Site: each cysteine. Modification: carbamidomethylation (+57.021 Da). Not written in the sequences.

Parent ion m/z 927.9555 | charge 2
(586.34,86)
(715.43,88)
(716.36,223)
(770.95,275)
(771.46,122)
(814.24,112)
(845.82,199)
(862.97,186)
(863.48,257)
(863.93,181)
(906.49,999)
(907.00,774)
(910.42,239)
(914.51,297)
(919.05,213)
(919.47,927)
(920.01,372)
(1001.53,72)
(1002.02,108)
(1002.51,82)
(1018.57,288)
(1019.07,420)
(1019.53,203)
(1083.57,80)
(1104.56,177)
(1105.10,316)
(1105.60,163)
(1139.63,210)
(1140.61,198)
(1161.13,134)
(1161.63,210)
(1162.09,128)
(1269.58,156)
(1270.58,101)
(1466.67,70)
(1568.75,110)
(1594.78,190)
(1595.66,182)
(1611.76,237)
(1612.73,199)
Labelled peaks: 586.34 y5, 715.43 y6, 716.36 b6, 770.95 y13^2+, 914.51 b8, 919.05 precursor-H2O^2+, 1139.63 y10, 1269.58 b11, 1270.58 b11 isotope, 1466.67 b13-NH3, 1594.78 b14-NH3, 1595.66 b14-NH3 isotope, 1611.76 b14, 1612.73 b14 isotope
Best hit: (+43.01)-VGDRMNPTPEELTQPK
Estimated probability: 30%

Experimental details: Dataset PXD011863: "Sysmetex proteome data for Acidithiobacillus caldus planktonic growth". Material from Acidithiobacillus caldus was analysed. The sample: material: planktonic cells. Proteolysis: trypsin. Measured on LTQ Orbitrap Elite. Fragment tolerance: 0.5 m/z.